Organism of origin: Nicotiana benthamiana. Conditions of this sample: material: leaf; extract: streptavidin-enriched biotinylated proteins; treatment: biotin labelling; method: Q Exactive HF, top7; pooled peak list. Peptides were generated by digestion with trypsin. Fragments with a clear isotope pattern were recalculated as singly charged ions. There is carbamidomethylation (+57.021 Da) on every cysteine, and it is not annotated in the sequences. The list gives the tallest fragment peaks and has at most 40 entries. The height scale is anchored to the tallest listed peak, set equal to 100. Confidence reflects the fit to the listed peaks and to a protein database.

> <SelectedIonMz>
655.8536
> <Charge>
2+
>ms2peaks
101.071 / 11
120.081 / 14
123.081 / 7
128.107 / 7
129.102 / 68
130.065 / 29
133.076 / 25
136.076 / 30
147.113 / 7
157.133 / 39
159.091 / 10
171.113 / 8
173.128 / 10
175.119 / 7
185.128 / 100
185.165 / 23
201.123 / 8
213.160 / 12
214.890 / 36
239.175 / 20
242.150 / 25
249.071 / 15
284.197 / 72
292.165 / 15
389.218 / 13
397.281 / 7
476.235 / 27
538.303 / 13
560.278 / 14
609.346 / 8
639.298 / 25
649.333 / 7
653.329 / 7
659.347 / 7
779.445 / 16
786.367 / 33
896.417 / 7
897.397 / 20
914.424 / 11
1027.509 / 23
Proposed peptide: LAVLQFYKVDD
Conf.: 0.99
Mods: none; Chemical formula: C62H95N13O18; Calculated mass: 1309.6918 Da; Mass error: +0.6 ppm; Explained intensity: 65%; Cleavages seen: 7 of 10; Cleavage: one end was not made by the enzyme; Order not fixed by the main ion series: L1-A2, K8-V9
Assignments: immonium Q = 101.071 | immonium F = 120.081 | immonium Y = 136.076 | a2 = 157.133 | internal AV = 171.113 | b2 = 185.128 | internal VL-CO = 185.165 | internal VL = 213.160 | internal LQ = 242.150 | y2 = 249.071 | b3 = 284.197 | internal YK = 292.165 | internal LQF = 389.218 | b4 = 397.281 | y4 = 476.235 | internal FYKV = 538.303 | y5 = 639.298 | y6 = 786.367 | y7-H2O = 896.417 | y7-NH3 = 897.397 | y7 = 914.424 | y8 = 1027.509